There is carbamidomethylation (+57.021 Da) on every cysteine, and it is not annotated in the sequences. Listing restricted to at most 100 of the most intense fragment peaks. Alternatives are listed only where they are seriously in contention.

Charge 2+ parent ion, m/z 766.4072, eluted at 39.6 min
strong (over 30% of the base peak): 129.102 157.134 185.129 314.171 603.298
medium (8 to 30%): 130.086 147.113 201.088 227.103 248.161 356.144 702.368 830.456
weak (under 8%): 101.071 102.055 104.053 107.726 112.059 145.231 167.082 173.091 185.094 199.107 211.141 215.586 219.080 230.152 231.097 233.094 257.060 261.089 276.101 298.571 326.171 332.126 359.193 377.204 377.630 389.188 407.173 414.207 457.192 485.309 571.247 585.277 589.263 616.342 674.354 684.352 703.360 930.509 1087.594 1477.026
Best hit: IAEMSGIKVPEETK
Match confidence: near certain, 99%
Modifications: none; Molecular formula: C66H114N16O23S; Theoretical neutral mass: 1530.7963 Da; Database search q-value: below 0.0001; Precursor neutral mass: 1530.800 Da
Peak assignments:
  147.113 y1
  248.161 y2
  377.204 y3
  603.298 y5
  702.368 y6
  1087.594 y10
  674.354 y12^2+
  185.129 b2
  314.171 b3
  589.263 b6
  129.102 y1-H2O
  130.086 y1-NH3
  230.152 y2-H2O
  359.193 y3-H2O
  571.247 b6-H2O
  157.134 a2
  173.091 internal AE-CO
  199.107 internal PE-CO
  201.088 internal AE
  219.080 internal MS
  227.103 internal PE
  231.097 internal ET
  233.094 internal EM-CO
  261.089 internal EM
  276.101 internal MSG
  326.171 internal VPE
  332.126 internal AEM
  356.144 internal PEE
  389.188 internal MSGI
  457.192 internal PEET
  102.055 imm. E
  104.053 imm. M

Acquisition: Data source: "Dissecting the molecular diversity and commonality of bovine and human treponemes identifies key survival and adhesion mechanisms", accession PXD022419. Conditions of this sample: material: cell pellet. Protein digestion was performed with trypsin. Tandem mass spectra were obtained on Q Exactive.